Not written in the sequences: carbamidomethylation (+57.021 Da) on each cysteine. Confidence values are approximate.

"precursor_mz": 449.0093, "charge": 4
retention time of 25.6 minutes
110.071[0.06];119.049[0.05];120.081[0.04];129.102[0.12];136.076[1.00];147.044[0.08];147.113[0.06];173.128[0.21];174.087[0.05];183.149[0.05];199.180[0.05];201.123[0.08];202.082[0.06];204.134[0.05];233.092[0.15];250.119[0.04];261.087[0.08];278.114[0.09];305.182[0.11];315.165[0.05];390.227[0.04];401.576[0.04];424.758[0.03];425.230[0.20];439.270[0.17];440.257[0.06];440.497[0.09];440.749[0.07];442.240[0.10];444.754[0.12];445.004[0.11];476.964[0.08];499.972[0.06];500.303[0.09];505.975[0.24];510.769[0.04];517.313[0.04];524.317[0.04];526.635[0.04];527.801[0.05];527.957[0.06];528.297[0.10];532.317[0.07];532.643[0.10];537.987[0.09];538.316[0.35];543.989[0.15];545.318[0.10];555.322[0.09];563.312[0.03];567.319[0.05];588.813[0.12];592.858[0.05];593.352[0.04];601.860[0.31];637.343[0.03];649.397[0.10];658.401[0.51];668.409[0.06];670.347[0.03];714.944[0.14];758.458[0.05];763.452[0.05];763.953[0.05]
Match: YNSLLIRHQIIHTGK
Assignment confidence: 99%
Chemical formula: C81H133N25O21 | Theoretical neutral mass: 1792.0108 Da | Precursor mass error: -1.5 ppm | Observed mass: 1792.008 Da | Residues the ladder does not order: R7-Q9
Fragment ions: 136.076 is imm. Y | 658.401 is y11 2+ | 601.860 is y10 2+ | 505.975 is y13 3+ | 173.128 is int. SL-CO | 439.270 is y11 3+ | 543.989 is y14 3+ | 714.944 is y12 2+ | 129.102 is y1-H2O | 444.754 is parent-NH3 4+ | 305.182 is y3 | 445.004 is parent-NH3 4+ iso1 | 649.397 is y11-H2O 2+ | 442.240 is y4 | 545.318 is y9 2+ | 278.114 is b2 | 555.322 is y5 | 201.123 is int. SL | 476.964 is y12 3+ | 261.087 is b2-NH3 | 110.071 is imm. H | 147.113 is y1 | 202.082 is int. NS | 668.409 is y6 | 204.134 is y2 | 758.458 is y13 2+ | 315.165 is int. NSL | 174.087 is int. NS-CO | 592.858 is y10-H2O 2+ | 593.352 is y10-NH3 2+ | 401.576 is y10 3+ | 250.119 is a2 | 390.227 is y7-NH3 2+ | 563.312 is b9 2+

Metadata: The sample: run type: standard. The method of fragmentation was HCD. The sample consists of synthetic peptides.